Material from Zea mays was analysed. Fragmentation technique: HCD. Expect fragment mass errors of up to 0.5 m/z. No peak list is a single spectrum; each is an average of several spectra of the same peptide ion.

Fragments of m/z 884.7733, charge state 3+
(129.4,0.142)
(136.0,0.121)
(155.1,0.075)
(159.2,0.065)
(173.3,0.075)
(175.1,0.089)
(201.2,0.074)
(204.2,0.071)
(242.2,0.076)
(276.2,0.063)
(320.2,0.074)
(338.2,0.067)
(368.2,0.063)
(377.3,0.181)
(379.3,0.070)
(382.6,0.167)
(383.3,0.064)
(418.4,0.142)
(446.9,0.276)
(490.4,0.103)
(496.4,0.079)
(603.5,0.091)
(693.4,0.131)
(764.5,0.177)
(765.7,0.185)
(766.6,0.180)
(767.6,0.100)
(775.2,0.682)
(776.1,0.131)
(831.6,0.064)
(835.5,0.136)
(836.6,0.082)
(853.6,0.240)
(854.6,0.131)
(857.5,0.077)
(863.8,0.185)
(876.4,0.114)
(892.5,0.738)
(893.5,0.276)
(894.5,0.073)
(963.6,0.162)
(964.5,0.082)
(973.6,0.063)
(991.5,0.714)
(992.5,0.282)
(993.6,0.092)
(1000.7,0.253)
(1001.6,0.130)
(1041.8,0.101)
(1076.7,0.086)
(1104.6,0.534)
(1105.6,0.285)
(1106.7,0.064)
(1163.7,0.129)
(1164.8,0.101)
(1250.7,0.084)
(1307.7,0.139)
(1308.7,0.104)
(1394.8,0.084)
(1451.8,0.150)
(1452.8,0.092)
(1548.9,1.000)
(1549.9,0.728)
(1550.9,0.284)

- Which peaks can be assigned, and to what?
    175.1 y1 +R
  276.2 y2 +T
  377.3 y3 +T
  490.4 y4 +I
  603.5 y5 +L
  766.6 y6 +Y
  853.6 y7 +S
  1000.7 y8 +F
  1163.7 y9 +Y
  1250.7 y10 +S
  1307.7 y11 +G
  1394.8 y12 +S
  1451.8 y13 +G
  1548.9 y14 +P
  775.2 y14++
  831.6 y15++ +I
  338.2 b3 +HAE
  693.4 b8
  764.5 b9 +A
  892.5 b11 +AG
  446.9 b11++
  991.5 b12 +V
  496.4 b12++
  1104.6 b13 +I
  320.2 b3-H2O
  973.6 b12-H2O
  963.6 a12
  835.5 b10 or y7-H2O
  767.6 y6 isotope
  854.6 y7 isotope
  893.5 b11 isotope
  992.5 b12 isotope
  1001.6 y8 isotope
  1105.6 b13 isotope
  1164.8 y9 isotope
  1308.7 y11 isotope
  1452.8 y13 isotope
  1549.9 y14 isotope

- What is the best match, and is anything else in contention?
  HAEPSGGGAAGVIPGSGSYFSYLITTR, 0.99

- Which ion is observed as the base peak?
  It is y14 at m/z 1548.9: the last 14 residues (PGSGSYFSYLITTR), charge 1+.

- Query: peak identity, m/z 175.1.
  Peak at m/z 175.1, assigned y1: the last residue (R), charge 1+.

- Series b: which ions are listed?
  b3, b8, b9, b11, b12 and b13.

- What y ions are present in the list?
  y1, y2, y3, y4, y5, y6, y7, y8, y9, y10, y11, y12, y13, y14 and y15.